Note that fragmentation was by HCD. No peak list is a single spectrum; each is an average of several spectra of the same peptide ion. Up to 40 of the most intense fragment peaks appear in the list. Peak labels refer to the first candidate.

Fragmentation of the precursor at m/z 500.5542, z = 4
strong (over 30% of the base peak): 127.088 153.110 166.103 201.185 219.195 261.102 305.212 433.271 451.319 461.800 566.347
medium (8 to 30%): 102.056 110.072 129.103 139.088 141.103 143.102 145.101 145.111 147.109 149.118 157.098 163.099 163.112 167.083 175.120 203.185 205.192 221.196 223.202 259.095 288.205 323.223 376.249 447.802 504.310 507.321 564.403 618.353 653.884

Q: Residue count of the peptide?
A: 10 residues long.

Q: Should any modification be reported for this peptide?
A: Yes, it is modified: an iTRAQ 8-plex tag on the N-terminus, an iTRAQ 8-plex tag on K3 and an iTRAQ 8-plex tag on K10.

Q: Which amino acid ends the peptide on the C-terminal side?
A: Lysine, symbol K.

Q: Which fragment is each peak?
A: y1 +K[iTRAQ8plex] 451.319 | y2 +L 564.403 | b1 +[iTRAQ8plex]-A 376.249 | b3++ +NK[iTRAQ8plex] 461.800 | b7++ 653.884 | immonium E 102.056 | whole tag 305.212

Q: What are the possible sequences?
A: [iTRAQ8plex]-ANK[iTRAQ8plex]PSAEELK[iTRAQ8plex]
Certainty: very high

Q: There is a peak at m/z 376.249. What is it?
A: m/z 376.249: b1, the first residue (A), charge 1+.

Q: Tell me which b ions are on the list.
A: b1, b3 and b7.

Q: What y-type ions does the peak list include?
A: y1 and y2.